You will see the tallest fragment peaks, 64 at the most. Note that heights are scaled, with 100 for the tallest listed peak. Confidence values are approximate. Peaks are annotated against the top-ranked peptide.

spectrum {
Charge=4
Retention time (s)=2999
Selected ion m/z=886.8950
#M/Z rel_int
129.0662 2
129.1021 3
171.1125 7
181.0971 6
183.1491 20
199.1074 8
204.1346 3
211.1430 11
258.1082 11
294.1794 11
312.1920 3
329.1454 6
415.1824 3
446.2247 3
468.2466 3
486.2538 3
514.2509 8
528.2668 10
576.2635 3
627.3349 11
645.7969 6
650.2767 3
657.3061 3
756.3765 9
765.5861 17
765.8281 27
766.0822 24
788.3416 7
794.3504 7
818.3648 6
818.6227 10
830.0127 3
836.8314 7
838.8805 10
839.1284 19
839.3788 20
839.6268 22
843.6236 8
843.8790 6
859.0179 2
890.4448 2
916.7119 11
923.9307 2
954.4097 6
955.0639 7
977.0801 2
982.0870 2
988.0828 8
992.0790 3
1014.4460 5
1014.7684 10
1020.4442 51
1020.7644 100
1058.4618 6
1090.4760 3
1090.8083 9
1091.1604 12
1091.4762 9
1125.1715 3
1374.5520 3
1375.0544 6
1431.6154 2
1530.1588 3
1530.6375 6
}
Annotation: {"y2 +GK": 204.1346, "y5 +NEE": 576.2635, "y11^2+": 650.2767, "y15^2+": 836.8314, "y25^2+": 1374.5520, "y25^3+": 916.7119, "y26^3+ +I": 954.4097, "y27^3+ +T": 988.0828, "y28^2+ +P": 1530.1588, "y28^3+": 1020.4442, "y30^3+ +PL": 1090.4760, "b5": 486.2538, "y1-H2O": 129.1021, "b3-H2O": 258.1082, "b5-H2O": 468.2466, "y30^3+ iso1": 1090.8083, "y25^2+ iso1": 1375.0544}
Candidate sequences:
1. SSTPLPTISSSAENTRQN(+0.98)GSNDSDRYSDNEEGK [likely]
2. SSTPLPTISSSAEN(+0.98)TRQNGSNDSDRYSDNEEGK [long shot]
3. SSTPLPTISSSAENTRQ(+0.98)NGSNDSDRYSDNEEGK [long shot]
Protein: Lamina-associated polypeptide 2, isoform alpha (TMPO, P42166)

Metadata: The sample analysed here came from Homo sapiens. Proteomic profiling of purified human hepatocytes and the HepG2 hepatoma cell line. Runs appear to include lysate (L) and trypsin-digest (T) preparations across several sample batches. Sample conditions: method: Q Exactive, LC-MS/MS. The proteins were cleaved with trypsin. Dissociation method: HCD.